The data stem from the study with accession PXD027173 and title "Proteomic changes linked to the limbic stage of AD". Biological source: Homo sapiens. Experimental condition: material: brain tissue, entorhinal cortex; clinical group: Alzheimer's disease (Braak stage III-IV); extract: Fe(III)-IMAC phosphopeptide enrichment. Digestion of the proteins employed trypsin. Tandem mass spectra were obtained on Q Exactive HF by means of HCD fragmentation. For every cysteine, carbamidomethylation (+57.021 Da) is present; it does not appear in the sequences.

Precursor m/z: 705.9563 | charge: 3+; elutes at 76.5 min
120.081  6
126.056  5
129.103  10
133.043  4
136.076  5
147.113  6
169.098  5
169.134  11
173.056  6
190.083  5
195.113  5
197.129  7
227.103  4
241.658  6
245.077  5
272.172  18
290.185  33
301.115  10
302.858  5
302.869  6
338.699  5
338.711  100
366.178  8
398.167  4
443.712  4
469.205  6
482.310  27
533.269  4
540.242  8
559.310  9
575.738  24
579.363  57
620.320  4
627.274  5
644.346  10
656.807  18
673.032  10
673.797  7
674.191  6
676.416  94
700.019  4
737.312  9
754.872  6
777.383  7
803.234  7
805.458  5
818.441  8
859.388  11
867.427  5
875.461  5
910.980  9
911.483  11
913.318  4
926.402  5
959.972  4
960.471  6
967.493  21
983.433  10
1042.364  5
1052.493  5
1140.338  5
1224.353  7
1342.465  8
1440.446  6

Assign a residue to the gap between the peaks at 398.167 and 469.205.
The residue matching the gap of 71.038 is alanine (A), residue mass 71.037.

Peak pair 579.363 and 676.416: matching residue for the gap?
Subtraction gives 97.053, which matches the residue mass of proline (P) (97.053).

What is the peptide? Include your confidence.
GDQPAASGDS[Phospho]DDDEPPPLPR
How sure: very likely
Also possible: GDQPAAS[Phospho]GDSDDDEPPPLPR (long shot)
The site of the modification is ambiguous.

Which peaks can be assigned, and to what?
mz,ion
169.10,PA internal
173.06,b2
195.11,PP internal
227.10,EP internal
241.66,y4 2+
245.08,DE internal
272.17,y2
290.19,y5 2+
301.12,b3
338.71,y6 2+
398.17,b4
469.21,b5
482.31,y4
540.24,b6
579.36,y5
627.27,b7
676.42,y6
805.46,y7
859.39,y17-H3PO4 2+
1342.47,b14-H3PO4
1440.45,b14

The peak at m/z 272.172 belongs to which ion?
m/z 272.172 corresponds to y2, i.e. the last 2 residues (PR), charge 1+.

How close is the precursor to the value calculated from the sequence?
The theoretical value, m/z 705.9549, yields a relative error of +1.9 ppm.

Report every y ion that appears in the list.
y2, y4, y5, y6 and y7.

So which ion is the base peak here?
m/z: 338.711 | Ion: y6 2+ | Description: the last 6 residues (PPPLPR), charge 2+